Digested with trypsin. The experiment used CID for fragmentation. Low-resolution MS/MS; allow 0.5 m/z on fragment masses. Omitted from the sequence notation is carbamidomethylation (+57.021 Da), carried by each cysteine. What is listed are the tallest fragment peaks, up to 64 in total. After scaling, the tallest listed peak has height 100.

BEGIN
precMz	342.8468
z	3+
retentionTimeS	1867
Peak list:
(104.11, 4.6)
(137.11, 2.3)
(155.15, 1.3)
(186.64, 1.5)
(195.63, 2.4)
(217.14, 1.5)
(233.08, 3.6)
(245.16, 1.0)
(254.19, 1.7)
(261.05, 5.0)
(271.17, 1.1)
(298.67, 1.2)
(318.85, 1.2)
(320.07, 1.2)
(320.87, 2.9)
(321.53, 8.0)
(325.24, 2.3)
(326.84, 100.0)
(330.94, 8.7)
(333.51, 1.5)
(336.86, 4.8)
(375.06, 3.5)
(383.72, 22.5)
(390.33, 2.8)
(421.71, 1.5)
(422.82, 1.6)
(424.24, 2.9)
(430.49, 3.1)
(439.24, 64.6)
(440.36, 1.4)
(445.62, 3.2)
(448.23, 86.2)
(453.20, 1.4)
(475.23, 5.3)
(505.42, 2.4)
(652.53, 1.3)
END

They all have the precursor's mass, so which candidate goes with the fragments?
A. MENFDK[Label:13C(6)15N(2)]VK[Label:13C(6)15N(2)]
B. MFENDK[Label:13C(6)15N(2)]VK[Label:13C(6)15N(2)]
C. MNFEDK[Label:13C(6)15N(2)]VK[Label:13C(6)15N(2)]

A, sequence MENFDK[Label:13C(6)15N(2)]VK[Label:13C(6)15N(2)].

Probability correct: 99%
Ion assignments: 390.33 (y3), 195.63 (y3++), 505.42 (y4), 326.84 (y5++), 383.72 (y6++), 448.23 (y7++), 261.05 (b2), 375.06 (b3), 137.11 (y1-H2O), 439.24 (y7-H2O++), 233.08 (a2), 336.86 (p-H2O+++)